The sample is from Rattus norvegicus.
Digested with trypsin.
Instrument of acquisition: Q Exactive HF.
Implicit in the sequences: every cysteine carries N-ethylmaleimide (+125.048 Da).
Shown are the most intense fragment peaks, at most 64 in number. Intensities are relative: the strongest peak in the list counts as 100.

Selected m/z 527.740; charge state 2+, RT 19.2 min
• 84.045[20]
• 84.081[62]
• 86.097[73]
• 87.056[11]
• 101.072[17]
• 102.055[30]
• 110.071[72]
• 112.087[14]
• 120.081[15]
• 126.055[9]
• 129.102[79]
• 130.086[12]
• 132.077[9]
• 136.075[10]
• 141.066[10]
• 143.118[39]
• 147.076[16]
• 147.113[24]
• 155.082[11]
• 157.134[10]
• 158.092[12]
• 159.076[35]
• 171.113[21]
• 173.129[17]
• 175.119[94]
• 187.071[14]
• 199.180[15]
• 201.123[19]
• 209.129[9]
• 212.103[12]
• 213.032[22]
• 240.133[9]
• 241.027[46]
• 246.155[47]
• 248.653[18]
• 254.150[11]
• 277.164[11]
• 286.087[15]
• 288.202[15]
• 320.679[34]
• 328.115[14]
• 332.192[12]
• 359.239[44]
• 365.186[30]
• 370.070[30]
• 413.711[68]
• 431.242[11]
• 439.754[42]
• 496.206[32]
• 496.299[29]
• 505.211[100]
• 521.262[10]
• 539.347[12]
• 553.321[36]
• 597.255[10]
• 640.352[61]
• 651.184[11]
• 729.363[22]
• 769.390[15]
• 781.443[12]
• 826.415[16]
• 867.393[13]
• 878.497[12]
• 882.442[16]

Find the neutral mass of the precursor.
The m/z less the proton mass (1.00728), all multiplied by 2, is 1053.465 Da.

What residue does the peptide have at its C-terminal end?
Residue: arginine (R).

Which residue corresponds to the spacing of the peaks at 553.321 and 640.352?
Subtraction gives 87.031, which matches the residue mass of serine (S) (87.032).

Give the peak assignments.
{"175.12": "y1 +R", "246.16": "y2 +A", "359.24": "y3 +L", "496.30": "y4 +H", "248.65": "y4++", "553.32": "y5 +G", "277.16": "y5++", "640.35": "y6 +S", "320.68": "y6++", "769.39": "y7 +E", "826.42": "y8 +G", "413.71": "y8++", "286.09": "b2 +CG", "158.09": "y1-NH3", "84.05": "immonium E-H2O", "86.10": "immonium L/I", "102.06": "immonium E", "110.07": "immonium H", "112.09": "immonium R-NH3"}

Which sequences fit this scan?
CGESGHLAR
Estimated confidence: almost certain
Other contenders: n/a

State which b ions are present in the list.
b2.